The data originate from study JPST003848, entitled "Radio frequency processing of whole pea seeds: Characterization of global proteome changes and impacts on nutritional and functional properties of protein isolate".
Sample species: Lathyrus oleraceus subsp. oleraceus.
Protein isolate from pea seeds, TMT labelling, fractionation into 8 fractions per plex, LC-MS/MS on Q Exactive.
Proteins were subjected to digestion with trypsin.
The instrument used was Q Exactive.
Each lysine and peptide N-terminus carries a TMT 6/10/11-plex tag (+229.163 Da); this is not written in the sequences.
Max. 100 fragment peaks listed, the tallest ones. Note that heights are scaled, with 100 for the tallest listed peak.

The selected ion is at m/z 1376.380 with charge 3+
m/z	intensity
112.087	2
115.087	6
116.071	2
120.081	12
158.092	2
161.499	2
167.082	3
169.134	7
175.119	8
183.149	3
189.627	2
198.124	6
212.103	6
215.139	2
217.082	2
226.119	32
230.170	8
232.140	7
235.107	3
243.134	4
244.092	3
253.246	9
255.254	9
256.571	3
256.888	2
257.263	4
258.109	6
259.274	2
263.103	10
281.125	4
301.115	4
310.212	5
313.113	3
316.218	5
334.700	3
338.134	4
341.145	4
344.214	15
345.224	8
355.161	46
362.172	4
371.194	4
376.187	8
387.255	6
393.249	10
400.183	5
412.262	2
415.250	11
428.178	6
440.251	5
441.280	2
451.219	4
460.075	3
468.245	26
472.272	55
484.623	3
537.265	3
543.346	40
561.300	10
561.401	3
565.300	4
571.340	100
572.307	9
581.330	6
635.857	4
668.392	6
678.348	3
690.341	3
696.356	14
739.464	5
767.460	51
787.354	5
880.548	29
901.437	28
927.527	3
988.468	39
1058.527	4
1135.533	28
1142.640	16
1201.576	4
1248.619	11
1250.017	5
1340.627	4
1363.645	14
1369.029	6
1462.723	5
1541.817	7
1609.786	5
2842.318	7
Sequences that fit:
#1 NAGVPVIFDAGGVDAPIPQELLDFVDIFSPNESELGR (prob. 99%)
Formula: C184[13C]4H289N44[15N]O59
Intensity explained: 84%
Backbone bonds with an ion: 21 of 36
Protein match: Ribokinase (KIW84_010054, A0A9D4YJ09)
Position in protein: 215-251
Taxon: Pisum sativum
Residues the ladder does not order: F8-D9, A10-D14, A15-D23, P30-N31, S33-E34
Peak assignments: 571.340 -> b4 | 472.272 -> b3 | 767.460 -> b6 | 355.161 -> PQE internal | 543.346 -> a4 | 988.468 -> y9 | 226.119 -> PQ internal | 880.548 -> b7 | 901.437 -> y8 | 1135.533 -> y10 | 468.245 -> IPQE internal | 1142.640 -> b9 | 344.214 -> b1 | 696.356 -> PQELLD internal | 1363.645 -> y12 | 120.081 -> imm(F) | 415.250 -> b2 | 1248.619 -> y11 | 561.300 -> y5 | 263.103 -> FD internal | 572.307 -> PVIFD internal | 376.187 -> IFD internal | 230.170 -> tag ion | 345.224 -> y3 | 175.119 -> y1 | 232.140 -> y2 | 1541.817 -> b14 | 387.255 -> a2 | 428.178 -> SPNE internal | 258.109 -> QE internal | 212.103 -> PN internal | 581.330 -> PQELL internal | 668.392 -> b5 | 198.124 -> PQ-28 internal | 316.218 -> a1 | 739.464 -> a6 | 1462.723 -> y13 | 1609.786 -> y14 | 787.354 -> y7-17 | 310.212 -> PVI internal | 565.300 -> PIPQE internal | 341.145 -> PNE internal | 301.115 -> DAGG internal | 371.194 -> QEL internal | 243.134 -> EL internal | 451.219 -> y8(2+) | 362.172 -> DFV internal | 244.092 -> NE internal | 690.341 -> y6 | 235.107 -> FS internal | 217.082 -> ES internal | 215.139 -> EL-28 internal | 112.087 -> imm(R-17) | 158.092 -> y1-17